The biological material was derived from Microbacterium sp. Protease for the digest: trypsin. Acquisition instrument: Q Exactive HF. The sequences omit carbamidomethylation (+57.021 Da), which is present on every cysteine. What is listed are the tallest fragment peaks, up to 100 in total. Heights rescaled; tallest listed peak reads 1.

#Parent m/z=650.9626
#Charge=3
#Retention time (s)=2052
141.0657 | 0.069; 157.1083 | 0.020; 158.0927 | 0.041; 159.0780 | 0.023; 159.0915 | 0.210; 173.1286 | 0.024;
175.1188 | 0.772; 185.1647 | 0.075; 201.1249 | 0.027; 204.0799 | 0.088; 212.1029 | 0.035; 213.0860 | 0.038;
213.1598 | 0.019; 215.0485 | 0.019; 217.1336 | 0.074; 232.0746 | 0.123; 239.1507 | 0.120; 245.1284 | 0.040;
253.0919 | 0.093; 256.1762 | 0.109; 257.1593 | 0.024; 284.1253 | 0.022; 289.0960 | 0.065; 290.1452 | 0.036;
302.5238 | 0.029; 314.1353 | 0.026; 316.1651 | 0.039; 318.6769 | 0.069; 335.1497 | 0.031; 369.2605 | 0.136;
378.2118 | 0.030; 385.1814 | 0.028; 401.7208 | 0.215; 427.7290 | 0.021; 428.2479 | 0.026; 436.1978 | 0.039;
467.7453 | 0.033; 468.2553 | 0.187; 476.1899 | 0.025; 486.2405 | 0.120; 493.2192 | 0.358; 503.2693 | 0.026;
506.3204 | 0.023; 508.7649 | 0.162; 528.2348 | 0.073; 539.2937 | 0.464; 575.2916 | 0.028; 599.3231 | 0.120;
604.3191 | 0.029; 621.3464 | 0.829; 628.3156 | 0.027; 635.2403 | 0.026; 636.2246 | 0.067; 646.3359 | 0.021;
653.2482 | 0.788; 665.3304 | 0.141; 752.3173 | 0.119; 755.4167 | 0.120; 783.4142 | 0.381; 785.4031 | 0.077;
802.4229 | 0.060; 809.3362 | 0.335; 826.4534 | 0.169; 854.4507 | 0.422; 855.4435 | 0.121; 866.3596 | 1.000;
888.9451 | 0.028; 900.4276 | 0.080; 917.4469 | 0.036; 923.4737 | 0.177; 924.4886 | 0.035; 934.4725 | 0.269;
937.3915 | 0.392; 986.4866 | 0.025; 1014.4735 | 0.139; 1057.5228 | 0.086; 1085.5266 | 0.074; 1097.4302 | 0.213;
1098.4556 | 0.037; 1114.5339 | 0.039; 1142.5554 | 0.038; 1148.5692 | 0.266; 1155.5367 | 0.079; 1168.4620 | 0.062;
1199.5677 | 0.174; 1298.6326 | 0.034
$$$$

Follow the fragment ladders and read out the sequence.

The neutral mass of the precursor (m/z 650.9626, 3+) is 1949.866 Da.

For the y series, read from the C-terminus and start from water plus a proton (19.018):
y1 175.1188: +156.1010 = R
y2 335.1497: +160.0309 = C(+57.02)
y3 436.1978: +101.0481 = T
y4 493.2192: +57.0214 = G
y5 653.2482: +160.0290 = C(+57.02)
y6 752.3173: +99.0691 = V
y7 809.3362: +57.0189 = G
y8 866.3596: +57.0234 = G
y9 937.3915: +71.0319 = A
y10 1097.4302: +160.0387 = C(+57.02)
y11 1168.4620: +71.0318 = A
Taking the last y ion from MH+ leaves 782.41 = an unread stretch

The b-ion series, read from the N-terminus, with a start of 1.007 (one proton):
b2 256.1762: +255.1689 = a gap that may be R + V (this step gives no order)
b4 468.2553: +212.0791 = a gap that may be D + P (this step gives no order)
b5 539.2937: +71.0384 = A
b7 783.4142: +244.1205 = a gap that may be F + P, or L/I + M (this step gives no order)
b8 854.4507: +71.0365 = A
b9 1014.4735: +160.0228 = C(+57.02)
b10 1085.5266: +71.0531 = A
b ion 1199.5677: +114.0411 = tentatively N, or G + G
b ion 1298.6326: +99.0649 = V

Result: [255.1689][212.0791]A[244.1205]ACAGGVCGTCR, incomplete where a mass is shown.

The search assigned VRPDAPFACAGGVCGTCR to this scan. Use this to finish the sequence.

- VR: calculated 255.170, observed 255.1689
- PD: calculated 212.080, observed 212.0791
- PF: calculated 244.121, observed 244.1205
Its calculated mass is 1949.866 Da, and the precursor gives 1949.866.

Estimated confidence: very strong
Ion assignments: {"141.0657": "int. GT-18", "157.1083": "y1-18", "158.0927": "y1-17", "159.0780": "int. GT", "175.1188": "y1", "204.0799": "int. AC-28", "213.0860": "int. PD", "217.1336": "int. PF-28", "232.0746": "int. AC", "239.1507": "b2-17", "245.1284": "int. PF", "256.1762": "b2", "284.1253": "int. PDA", "289.0960": "int. CAG", "316.1651": "int. APF", "318.6769": "b6^2", "335.1497": "y2", "427.7290": "b8^2", "436.1978": "y3", "468.2553": "b4", "476.1899": "y4-17", "493.2192": "y4", "539.2937": "b5", "635.2403": "y5-18", "636.2246": "y5-17", "653.2482": "y5", "752.3173": "y6", "755.4167": "a7", "783.4142": "b7", "809.3362": "y7", "826.4534": "a8", "854.4507": "b8", "866.3596": "y8", "937.3915": "y9", "986.4866": "a9", "1014.4735": "b9", "1057.5228": "a10", "1085.5266": "b10", "1097.4302": "y10", "1168.4620": "y11", "1199.5677": "b12", "1298.6326": "b13"}
Probable co-eluting peptide: VLRHDPTDVDWLGRDR (3+), giving b2 213.1598, y2 290.1452, b3 369.2605, y4 503.2693, b4 506.3204, b5 621.3464, b8 934.4725, b10 1148.5692